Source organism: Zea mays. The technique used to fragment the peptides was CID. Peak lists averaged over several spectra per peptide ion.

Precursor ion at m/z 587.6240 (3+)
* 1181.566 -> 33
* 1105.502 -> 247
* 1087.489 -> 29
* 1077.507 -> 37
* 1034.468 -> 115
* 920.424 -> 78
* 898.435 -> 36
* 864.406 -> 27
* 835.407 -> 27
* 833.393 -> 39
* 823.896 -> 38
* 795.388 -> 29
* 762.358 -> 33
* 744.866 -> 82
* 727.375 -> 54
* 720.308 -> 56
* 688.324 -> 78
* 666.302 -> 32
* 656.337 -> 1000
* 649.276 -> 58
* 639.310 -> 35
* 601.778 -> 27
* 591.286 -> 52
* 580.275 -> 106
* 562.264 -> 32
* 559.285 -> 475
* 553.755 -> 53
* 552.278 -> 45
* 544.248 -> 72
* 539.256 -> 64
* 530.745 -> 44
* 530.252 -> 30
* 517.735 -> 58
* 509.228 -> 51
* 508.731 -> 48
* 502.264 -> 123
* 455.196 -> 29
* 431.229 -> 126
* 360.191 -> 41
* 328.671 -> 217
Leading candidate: GGGTLGHPWGNAPGAAANR
Estimated confidence: 0.99
Runners-up: nothing close
Monoisotopic mass: 1759.8503 Da
Share of listed intensity explained: 88%
Backbone bonds with an ion: 13 of 18
Protein's organism: Zea mays
Fragment assignments: 328.671 [y(7)^2]; 360.191 [y(3)]; 431.229 [y(4)]; 455.196 [internal PWGN]; 502.264 [y(5)]; 508.731 [b(11)-18^2]; 509.228 [b(11)-17^2]; 517.735 [b(11)^2]; 544.248 [b(12)-18^2]; 552.278 [a(7)]; 559.285 [y(6)]; 562.264 [b(7)-18]; 580.275 [b(7)]; 591.286 [y(12)^2]; 601.778 [b(13)^2]; 639.310 [y(7)-17]; 656.337 [y(7)]; 688.324 [y(14)^2]; 727.375 [y(8)]; 744.866 [y(15)^2]; 795.388 [y(16)^2]; 823.896 [y(17)^2]; 898.435 [y(10)]; 920.424 [b(10)]; 1034.468 [b(11)]; 1077.507 [a(12)]; 1087.489 [b(12)-18]; 1105.502 [b(12)]; 1181.566 [y(12)]